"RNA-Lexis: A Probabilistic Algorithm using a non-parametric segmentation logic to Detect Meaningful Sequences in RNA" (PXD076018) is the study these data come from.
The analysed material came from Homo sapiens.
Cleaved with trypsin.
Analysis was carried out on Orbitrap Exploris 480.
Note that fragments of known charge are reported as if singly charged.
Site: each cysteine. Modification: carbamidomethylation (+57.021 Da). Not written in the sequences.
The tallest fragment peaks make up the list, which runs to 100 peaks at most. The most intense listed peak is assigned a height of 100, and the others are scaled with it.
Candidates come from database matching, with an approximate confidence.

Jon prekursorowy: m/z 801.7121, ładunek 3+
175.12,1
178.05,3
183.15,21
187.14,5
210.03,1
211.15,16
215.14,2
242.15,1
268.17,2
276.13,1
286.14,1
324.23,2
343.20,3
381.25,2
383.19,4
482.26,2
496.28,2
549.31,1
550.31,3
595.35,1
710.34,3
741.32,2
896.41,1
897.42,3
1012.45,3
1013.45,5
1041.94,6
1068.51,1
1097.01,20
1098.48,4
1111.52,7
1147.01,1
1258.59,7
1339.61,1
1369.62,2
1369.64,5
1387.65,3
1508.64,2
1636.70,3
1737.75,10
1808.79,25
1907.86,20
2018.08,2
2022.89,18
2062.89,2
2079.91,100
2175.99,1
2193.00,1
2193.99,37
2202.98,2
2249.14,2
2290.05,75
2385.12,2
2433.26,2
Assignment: LPIGDVATQYFADRDMFCAGR
P(correct): 0.99
Modified residues: only the fixed ones | Elemental formula: C105H159N29O32S2 | Mass error: -0.1 ppm | Explained intensity: 74% | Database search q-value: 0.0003 | Protein: T-complex protein 1 subunit eta (CCT7, Q99832) | Precursor neutral mass: 2402.114 Da | Residues whose order the peaks leave open: Y10-D13, R14-D15, M16-G20
Fragment ions: 175.12 (y1) | 183.15 (a2) | 211.15 (b2) | 268.17 (int(PIG)) | 286.14 (int(IGD)) | 324.23 (b3) | 381.25 (b4) | 383.19 (int(PIGD)) | 482.26 (int(PIGDV)) | 496.28 (b5) | 595.35 (b6) | 741.32 (y6) | 1012.45 (y8) | 1097.01 (y19^2+) | 1508.64 (y12) | 1636.70 (y13) | 1737.75 (y14) | 1808.79 (y15) | 1907.86 (y16) | 2022.89 (y17) | 2062.89 (y18-NH3) | 2079.91 (y18) | 2193.00 (y19) | 2290.05 (y20)